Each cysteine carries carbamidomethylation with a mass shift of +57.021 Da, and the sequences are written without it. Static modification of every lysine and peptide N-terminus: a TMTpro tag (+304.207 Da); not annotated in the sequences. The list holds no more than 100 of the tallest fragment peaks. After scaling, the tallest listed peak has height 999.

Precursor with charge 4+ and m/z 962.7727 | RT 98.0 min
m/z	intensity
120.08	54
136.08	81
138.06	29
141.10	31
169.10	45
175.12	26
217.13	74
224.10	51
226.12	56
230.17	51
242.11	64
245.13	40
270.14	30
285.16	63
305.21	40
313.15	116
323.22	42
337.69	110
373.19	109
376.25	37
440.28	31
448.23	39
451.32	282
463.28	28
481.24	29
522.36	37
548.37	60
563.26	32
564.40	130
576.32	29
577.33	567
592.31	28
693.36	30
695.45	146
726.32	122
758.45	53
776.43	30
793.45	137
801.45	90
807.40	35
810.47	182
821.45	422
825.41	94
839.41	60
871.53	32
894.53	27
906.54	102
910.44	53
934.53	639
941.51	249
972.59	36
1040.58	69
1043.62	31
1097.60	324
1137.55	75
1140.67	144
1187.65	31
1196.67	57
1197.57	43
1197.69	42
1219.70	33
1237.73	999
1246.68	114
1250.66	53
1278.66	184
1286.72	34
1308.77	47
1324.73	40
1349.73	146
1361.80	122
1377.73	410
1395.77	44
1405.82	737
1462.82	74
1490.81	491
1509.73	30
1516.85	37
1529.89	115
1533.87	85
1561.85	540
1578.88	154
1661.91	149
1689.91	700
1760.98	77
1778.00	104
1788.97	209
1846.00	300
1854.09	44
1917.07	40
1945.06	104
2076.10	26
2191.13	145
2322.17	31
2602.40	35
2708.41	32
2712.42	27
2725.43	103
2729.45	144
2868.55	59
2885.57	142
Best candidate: not identified

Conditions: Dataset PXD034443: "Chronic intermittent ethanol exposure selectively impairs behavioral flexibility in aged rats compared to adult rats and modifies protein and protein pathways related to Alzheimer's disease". The sample analysed here came from Rattus norvegicus. Experimental condition: material: hippocampus; time: young adult (8 weeks old at start); tmt mix: ethanol gavage and water gavage rats; fraction: 16. The digesting enzyme was trypsin. Spectra were acquired on Q Exactive HF.